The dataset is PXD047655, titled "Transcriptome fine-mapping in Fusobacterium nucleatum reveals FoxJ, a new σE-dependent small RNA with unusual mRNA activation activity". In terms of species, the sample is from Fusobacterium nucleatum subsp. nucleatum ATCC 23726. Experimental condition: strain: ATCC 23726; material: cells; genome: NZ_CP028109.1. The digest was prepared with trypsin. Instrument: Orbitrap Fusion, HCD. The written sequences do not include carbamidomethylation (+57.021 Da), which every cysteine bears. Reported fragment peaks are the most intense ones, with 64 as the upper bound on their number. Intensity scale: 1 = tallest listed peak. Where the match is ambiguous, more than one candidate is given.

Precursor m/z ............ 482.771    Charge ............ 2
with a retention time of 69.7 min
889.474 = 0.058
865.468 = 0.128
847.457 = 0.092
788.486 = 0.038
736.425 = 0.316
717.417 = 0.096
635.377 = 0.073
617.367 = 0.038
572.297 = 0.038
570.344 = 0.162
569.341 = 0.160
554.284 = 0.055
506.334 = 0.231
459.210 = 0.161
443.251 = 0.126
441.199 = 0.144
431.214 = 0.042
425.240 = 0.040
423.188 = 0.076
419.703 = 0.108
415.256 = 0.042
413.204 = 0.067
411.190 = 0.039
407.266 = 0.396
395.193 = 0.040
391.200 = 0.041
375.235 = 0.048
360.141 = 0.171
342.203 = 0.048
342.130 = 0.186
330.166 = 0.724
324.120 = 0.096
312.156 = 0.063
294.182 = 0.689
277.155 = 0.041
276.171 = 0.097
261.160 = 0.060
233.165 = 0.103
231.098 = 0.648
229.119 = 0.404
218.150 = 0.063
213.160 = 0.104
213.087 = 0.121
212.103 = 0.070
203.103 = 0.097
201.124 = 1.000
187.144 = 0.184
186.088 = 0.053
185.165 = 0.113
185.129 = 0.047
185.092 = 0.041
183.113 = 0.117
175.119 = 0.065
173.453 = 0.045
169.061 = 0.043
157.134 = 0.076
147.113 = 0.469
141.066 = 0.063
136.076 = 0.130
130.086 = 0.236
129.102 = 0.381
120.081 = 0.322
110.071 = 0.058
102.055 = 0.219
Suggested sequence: VETEVLFK 0.99
PTMs: none
Chemical formula: C45H73N9O14
Theoretical neutral mass: 963.5277 Da
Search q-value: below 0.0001
Source protein: MORN repeat protein (HMPREF0397_1518, D5RE83)
Residues: 132-139
Organism: Fusobacterium nucleatum
Observed mass: 963.527 Da
Stretches of unproven order: none
Ion assignments:
889.474 = 0.058 unknown
865.468 = 0.128 y7
847.457 = 0.092 y7-18
788.486 = 0.038 unknown
736.425 = 0.316 y6
717.417 = 0.096 unknown
635.377 = 0.073 y5
617.367 = 0.038 y5-18
572.297 = 0.038 unknown
570.344 = 0.162 unknown
569.341 = 0.160 unknown
554.284 = 0.055 unknown
506.334 = 0.231 y4
459.210 = 0.161 b4
443.251 = 0.126 TEVL internal
441.199 = 0.144 b4-18
431.214 = 0.042 a4
425.240 = 0.040 unknown
423.188 = 0.076 unknown
419.703 = 0.108 unknown
415.256 = 0.042 unknown
413.204 = 0.067 unknown
411.190 = 0.039 unknown
407.266 = 0.396 y3
395.193 = 0.040 unknown
391.200 = 0.041 unknown
375.235 = 0.048 unknown
360.141 = 0.171 ETE internal
342.203 = 0.048 EVL internal
342.130 = 0.186 ETE-18 internal
330.166 = 0.724 b3
324.120 = 0.096 unknown
312.156 = 0.063 b3-18
294.182 = 0.689 y2
277.155 = 0.041 y2-17
276.171 = 0.097 y2-18
261.160 = 0.060 LF internal
233.165 = 0.103 LF-28 internal
231.098 = 0.648 ET internal
229.119 = 0.404 b2
218.150 = 0.063 unknown
213.160 = 0.104 VL internal
213.087 = 0.121 ET-18 internal
212.103 = 0.070 unknown
203.103 = 0.097 ET-28 internal
201.124 = 1.000 a2
187.144 = 0.184 unknown
186.088 = 0.053 unknown
185.165 = 0.113 VL-28 internal
185.129 = 0.047 unknown
185.092 = 0.041 unknown
183.113 = 0.117 unknown
175.119 = 0.065 unknown
173.453 = 0.045 unknown
169.061 = 0.043 unknown
157.134 = 0.076 unknown
147.113 = 0.469 y1
141.066 = 0.063 unknown
136.076 = 0.130 unknown
130.086 = 0.236 y1-17
129.102 = 0.381 y1-18
120.081 = 0.322 Imm-F
110.071 = 0.058 unknown
102.055 = 0.219 Imm-E